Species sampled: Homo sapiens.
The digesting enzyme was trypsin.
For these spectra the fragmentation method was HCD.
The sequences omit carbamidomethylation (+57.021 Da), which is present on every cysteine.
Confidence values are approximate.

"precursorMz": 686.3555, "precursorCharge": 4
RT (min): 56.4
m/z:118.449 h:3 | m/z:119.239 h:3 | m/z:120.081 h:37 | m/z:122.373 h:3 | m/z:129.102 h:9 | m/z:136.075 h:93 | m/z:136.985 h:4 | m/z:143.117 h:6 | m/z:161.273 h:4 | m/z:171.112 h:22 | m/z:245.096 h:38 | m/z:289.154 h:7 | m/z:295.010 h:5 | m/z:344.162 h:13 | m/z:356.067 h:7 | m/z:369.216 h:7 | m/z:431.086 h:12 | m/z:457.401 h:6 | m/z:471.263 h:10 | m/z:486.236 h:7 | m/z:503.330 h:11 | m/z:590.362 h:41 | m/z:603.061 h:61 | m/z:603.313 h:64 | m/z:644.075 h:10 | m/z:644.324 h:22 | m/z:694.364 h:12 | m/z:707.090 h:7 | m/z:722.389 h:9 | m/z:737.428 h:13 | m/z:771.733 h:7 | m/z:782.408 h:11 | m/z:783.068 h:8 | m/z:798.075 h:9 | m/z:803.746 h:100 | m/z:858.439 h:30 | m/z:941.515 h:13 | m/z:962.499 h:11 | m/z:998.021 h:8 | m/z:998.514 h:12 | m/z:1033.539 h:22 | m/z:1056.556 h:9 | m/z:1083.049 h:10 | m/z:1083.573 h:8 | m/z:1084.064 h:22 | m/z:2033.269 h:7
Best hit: VAYPM(ox)VAAYSASKFALDGFFSSIRK
How sure: high, 99%
Modified residues: oxidation on M5 | Formula: C128H192N30O35S | Mass error: +1.5 ppm | Matched intensity: 74% | Cleavages seen: 12 of 24 | Protein match: 11-beta-hydroxysteroid dehydrogenase 1 (HSD11B1, P28845) | Protein positions: 175-199 | Protein's organism: Homo sapiens | Measured neutral mass: 2741.393 Da
Labelled peaks:
ion	m/z
imm F	120.081
y1-H2O+	129.102
imm Y	136.075
a2+	143.117
b2+	171.112
internal PM(ox)	245.096
internal PM(ox)V	344.162
y6++	369.216
y8++	471.263
internal PM(ox)VAA	486.236
y4+	503.330
y5+	590.362
y22++++	603.061
y22++++ M+1	603.313
y12++	694.364
y20+++	722.389
y6+	737.428
y22+++	803.746
y8+	941.515
y17++	962.499
y18++	998.021
y19++	1033.539
y9+	1056.556